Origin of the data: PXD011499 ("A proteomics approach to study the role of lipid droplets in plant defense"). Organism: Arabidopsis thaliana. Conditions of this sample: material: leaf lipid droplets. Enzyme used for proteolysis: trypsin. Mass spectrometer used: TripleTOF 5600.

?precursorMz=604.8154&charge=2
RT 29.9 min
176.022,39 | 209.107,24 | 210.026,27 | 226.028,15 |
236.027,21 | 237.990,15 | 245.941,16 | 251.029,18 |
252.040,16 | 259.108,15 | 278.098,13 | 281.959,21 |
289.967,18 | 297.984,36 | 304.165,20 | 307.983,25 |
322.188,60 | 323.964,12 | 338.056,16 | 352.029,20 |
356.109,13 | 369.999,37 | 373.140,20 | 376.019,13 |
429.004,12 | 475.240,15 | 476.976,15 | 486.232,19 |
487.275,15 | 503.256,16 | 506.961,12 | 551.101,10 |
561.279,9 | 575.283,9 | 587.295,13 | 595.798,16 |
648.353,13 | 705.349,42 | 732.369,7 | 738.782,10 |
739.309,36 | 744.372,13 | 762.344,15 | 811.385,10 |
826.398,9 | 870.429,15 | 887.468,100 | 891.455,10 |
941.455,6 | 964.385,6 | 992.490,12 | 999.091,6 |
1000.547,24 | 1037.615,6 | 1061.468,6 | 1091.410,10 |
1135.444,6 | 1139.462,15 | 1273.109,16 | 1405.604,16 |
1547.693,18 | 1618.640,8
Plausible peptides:
1) AHLPTSVNANGK 90%
Chemical formula: C51H85N17O17; Explained intensity: 25%; Bonds covered: 5 of 11; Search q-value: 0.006; Neutral mass: 1207.616 Da; Order taken from the database: A1-H2, P4-S6, N8-A9, N10-K12
Assignments: 503.256: y5, 887.468: y9, 1000.547: y10, 209.107: b2, 322.188: b3, 304.165: b6(2+), 891.455: b9, 486.232: y5-NH3, 870.429: y9-NH3